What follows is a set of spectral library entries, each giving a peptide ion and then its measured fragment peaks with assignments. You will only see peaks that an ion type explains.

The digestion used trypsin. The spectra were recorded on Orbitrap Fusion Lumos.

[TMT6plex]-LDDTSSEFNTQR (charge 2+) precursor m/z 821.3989
#1 230.169 100.0 [tag ion]
#2 1069.484 58.1 [y_9]
#3 977.456 48.9 [b_7]
#4 573.305 47.0 [b_3]
#5 1184.510 38.7 [y_10]
#6 458.279 38.6 [b_2]
#7 175.118 31.8 [y_1]
#8 1299.536 27.8 [y_11]
#9 949.462 18.4 [a_7]
#10 665.334 17.2 [y_5]
#11 315.258 16.1 [a_1]
#12 343.253 13.7 [b_1]
#13 812.393 12.8 [prec-H2O²⁺]
#14 848.416 12.8 [b_6]
#15 1238.567 12.4 [b_9]
#16 761.386 12.1 [b_5]
#17 120.080 11.6 [F immonium]
#18 881.407 9.8 [y_7]
#19 286.150 9.8 [y_2-NH3]
#20 501.239 9.2 [y_4-NH3]
#21 830.406 8.8 [b_6-H2O]
#22 959.446 8.8 [b_7-H2O]
#23 674.354 7.9 [b_4]
#24 303.176 7.4 [y_2]
#25 968.436 7.1 [y_8]
#26 1124.525 6.8 [b_8]
#27 1096.528 5.9 [a_8]
#28 743.378 5.8 [b_5-H2O]
Probability: 99%